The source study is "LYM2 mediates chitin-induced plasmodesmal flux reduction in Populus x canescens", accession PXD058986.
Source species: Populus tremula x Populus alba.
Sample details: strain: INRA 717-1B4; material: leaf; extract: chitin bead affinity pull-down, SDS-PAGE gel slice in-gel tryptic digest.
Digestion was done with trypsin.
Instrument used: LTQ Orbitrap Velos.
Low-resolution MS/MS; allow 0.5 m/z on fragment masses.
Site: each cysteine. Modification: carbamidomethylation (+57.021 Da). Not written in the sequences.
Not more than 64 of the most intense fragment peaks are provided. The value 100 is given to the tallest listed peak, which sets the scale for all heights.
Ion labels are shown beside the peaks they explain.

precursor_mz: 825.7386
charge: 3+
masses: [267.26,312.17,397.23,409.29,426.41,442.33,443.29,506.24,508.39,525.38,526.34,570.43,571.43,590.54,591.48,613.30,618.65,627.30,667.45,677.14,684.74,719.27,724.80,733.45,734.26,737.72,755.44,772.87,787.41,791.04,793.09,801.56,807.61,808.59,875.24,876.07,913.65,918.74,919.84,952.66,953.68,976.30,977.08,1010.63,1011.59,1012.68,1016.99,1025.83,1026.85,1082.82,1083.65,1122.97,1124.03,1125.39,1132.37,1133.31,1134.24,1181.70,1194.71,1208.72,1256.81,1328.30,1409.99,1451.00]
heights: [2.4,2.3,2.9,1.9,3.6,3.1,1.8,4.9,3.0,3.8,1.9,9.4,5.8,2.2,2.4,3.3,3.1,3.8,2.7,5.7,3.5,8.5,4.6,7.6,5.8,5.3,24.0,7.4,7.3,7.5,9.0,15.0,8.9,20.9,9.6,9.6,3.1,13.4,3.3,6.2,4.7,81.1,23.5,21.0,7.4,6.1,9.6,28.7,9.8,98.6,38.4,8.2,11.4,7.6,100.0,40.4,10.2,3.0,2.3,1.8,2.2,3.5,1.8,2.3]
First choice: no confident match